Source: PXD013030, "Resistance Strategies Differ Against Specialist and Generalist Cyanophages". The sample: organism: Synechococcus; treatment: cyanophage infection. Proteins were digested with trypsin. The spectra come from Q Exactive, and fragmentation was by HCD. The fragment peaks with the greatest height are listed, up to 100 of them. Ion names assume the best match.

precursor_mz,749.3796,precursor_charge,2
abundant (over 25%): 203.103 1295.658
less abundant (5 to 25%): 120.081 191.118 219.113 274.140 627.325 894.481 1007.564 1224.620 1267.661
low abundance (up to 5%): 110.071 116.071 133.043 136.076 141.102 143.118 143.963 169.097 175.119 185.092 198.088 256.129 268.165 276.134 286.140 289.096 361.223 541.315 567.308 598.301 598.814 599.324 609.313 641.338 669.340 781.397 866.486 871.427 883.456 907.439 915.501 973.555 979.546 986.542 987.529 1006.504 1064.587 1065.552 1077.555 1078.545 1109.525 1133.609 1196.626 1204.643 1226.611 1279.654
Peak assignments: y(2) +PS = 203.103; y(3) +A = 274.140; y(9) = 871.427; y(13) = 1279.654; b(2) +FA = 219.113; b(3) +G = 276.134; b(6) +ITH = 627.325; b(8) +PG = 781.397; b(9) +L = 894.481; b(10) +I = 1007.564; b(11) +G = 1064.587; b(12) +C[+57.0215] = 1224.620; b(13) +A = 1295.658; y(2)-H2O = 185.092; y(3)-H2O = 256.129; b(6)-H2O = 609.313; a(2) = 191.118; a(9) = 866.486; a(12) = 1196.626; a(13) = 1267.661; internal-AP-CO = 141.102; internal-AP = 169.097; internal-PGL = 268.165; internal-GC[+57.0215]A = 289.096; internal-PGLIGC[+57.0215] = 598.301; imm. H = 110.071; imm. F = 120.081; imm. C(cam) = 133.043
Best hit: FAGITHPGLIGC[+57.0215]APS
Confidence: 0.99
Calculated monoisotopic mass: 1496.7446 Da; Error: +0.0 ppm; Explained intensity: 81%; Backbone bonds with an ion: 9 of 14; Precursor neutral mass: 1496.745 Da; Peptide ends: one end was not made by the enzyme; Stretches of unproven order: F1-A2, I4-H6, P7-G8, P14-S15